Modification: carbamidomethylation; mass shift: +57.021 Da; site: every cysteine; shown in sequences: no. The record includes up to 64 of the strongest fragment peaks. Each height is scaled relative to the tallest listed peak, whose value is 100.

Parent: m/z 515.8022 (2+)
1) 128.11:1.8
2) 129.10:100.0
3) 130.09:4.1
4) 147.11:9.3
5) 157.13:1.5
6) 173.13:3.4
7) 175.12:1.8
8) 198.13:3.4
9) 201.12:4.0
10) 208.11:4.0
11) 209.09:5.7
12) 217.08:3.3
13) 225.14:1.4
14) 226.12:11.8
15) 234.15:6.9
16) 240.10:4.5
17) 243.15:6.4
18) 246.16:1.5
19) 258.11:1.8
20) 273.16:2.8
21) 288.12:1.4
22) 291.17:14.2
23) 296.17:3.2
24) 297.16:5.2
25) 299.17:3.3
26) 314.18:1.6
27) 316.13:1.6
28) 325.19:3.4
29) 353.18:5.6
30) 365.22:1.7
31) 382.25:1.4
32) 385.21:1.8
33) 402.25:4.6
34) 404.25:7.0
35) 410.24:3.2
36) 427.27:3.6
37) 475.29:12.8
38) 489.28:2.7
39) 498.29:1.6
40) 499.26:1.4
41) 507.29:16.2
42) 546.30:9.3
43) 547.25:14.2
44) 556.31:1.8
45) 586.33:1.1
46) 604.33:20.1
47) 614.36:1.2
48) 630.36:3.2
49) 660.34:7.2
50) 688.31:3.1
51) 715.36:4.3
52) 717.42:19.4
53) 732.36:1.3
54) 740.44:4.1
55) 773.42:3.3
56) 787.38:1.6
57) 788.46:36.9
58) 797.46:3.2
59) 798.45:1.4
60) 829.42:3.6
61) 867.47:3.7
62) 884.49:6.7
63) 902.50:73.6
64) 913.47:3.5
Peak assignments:
147.11 y1
234.15 y2
291.17 y3
404.25 y4
475.29 y5
604.33 y6
717.42 y7
788.46 y8
902.50 y9
243.15 b2
314.18 b3
427.27 b4
556.31 b5
740.44 b7
797.46 b8
884.49 b9
129.10 y1-H2O
130.09 y1-NH3
273.16 y3-H2O
586.33 y6-H2O
225.14 b2-H2O
226.12 b2-NH3
296.17 b3-H2O
297.16 b3-NH3
410.24 b4-NH3
867.47 b9-NH3
507.29 precursor-NH3++
299.17 internal-NAI
385.21 internal-AIEA
Match: KNAIEALGSK
Est. probability: 99%
Theoretical neutral mass: 1029.5819 Da
Precursor error: +7.7 ppm
Explained intensity: 76%
Cleavages seen: 9 of 9
Protein's organism: Homo sapiens
Precursor neutral mass: 1029.590 Da
Residues the ladder does not order: none

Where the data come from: Origin (species): Homo sapiens. These are HCD spectra.